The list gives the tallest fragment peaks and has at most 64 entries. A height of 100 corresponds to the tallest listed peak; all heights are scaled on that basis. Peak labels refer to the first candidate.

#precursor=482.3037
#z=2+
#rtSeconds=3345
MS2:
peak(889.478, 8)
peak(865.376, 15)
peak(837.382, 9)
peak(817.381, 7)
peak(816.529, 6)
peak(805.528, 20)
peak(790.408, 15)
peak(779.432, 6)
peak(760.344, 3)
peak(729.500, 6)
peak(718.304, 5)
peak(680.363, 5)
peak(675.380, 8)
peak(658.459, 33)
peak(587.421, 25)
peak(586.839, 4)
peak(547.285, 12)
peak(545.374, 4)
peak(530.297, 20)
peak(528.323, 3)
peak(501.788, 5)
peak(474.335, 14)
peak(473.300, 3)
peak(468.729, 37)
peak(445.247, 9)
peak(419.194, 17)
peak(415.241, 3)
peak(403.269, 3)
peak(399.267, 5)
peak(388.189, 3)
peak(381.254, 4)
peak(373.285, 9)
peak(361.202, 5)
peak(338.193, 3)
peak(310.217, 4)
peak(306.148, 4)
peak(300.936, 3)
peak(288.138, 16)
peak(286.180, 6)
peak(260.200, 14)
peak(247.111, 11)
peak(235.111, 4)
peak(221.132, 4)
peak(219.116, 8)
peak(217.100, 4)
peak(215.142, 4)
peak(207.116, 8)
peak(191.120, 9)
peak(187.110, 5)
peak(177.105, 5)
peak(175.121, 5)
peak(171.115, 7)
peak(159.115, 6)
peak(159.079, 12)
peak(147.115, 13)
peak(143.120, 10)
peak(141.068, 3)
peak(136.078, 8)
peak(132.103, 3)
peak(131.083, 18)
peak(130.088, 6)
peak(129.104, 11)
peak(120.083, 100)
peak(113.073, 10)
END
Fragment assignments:
147.115: y1 +K
260.200: y2 +L
373.285: y3 +L
545.374: y5 +TA
658.459: y6 +I
729.500: y7 +A
816.529: y8 +S
235.111: b2 +FS
306.148: b3 +A
129.104: y1-H2O
130.088: y1-NH3
217.100: b2-H2O
288.138: b3-H2O
207.116: a2
473.300: prec-H2O^2+
286.180: int. AIT
399.267: int. ITAL
120.083: F immonium
Ranking:
- FSAITALLK, 0.98
Elemental formula: C46H78N10O12; Calculated monoisotopic mass: 962.5801 Da; Mass error: +13.2 ppm; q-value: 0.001; Protein: dextransucrase (KIJ07_01180, A0ABS7V231); Organism: Leuconostoc gelidum; Specificity: one end was not made by the enzyme

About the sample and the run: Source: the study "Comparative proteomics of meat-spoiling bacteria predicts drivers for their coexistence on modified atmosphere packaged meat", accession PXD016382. Sample details: material: bacterial cells; medium: meat simulation medium; time: exponential growth phase. Cleavage enzyme: trypsin. Instrument and fragmentation method: Q Exactive HF-X, HCD.